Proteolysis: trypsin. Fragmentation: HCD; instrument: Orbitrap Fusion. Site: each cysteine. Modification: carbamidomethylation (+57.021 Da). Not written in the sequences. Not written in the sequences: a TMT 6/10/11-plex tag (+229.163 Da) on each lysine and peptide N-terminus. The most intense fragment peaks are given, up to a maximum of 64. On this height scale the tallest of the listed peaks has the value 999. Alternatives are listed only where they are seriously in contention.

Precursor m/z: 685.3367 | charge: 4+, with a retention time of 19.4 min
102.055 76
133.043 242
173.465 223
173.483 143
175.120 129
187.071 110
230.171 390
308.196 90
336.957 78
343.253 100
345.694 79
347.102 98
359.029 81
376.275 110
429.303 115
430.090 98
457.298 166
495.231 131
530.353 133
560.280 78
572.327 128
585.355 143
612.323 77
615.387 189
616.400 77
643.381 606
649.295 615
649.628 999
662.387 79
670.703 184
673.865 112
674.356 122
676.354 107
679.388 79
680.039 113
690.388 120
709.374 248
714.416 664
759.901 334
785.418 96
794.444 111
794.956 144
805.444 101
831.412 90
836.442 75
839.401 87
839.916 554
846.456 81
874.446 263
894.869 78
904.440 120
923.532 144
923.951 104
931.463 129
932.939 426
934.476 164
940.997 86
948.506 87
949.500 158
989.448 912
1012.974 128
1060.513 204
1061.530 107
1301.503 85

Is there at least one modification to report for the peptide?
No.

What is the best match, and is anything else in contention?
LGGWACGECTAKPTACEQQR (secure, 99%)

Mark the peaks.
y1: 175.120
y4: 560.280
y8: 989.448
y8++: 495.231
y9++: 673.865
y10++: 709.374
y11++: 759.901
y12++: 839.916
y13++: 904.440
y14++: 932.939
y15++: 1012.974
b1: 343.253
b3: 457.298
b4: 643.381
b5: 714.416
b6: 874.446
b7: 931.463
b8: 1060.513
y12-NH3++: 831.412
y14-H2O++: 923.951
a3: 429.303
a4: 615.387
a6: 846.456
internal GE: 187.071
internal CGE: 347.102
internal TAK: 530.353
imm. E: 102.055
imm. C(cam): 133.043
tag ion: 230.171

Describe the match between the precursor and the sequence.
m/z (calc) = 685.3358; error = +1.3 ppm.

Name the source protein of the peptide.
Chitin-binding type-4 domain-containing protein (CHLRE_06g273100v5, A0A2K3DNH4), residues 441 to 460.

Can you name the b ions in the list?
b1, b3, b4, b5, b6, b7 and b8.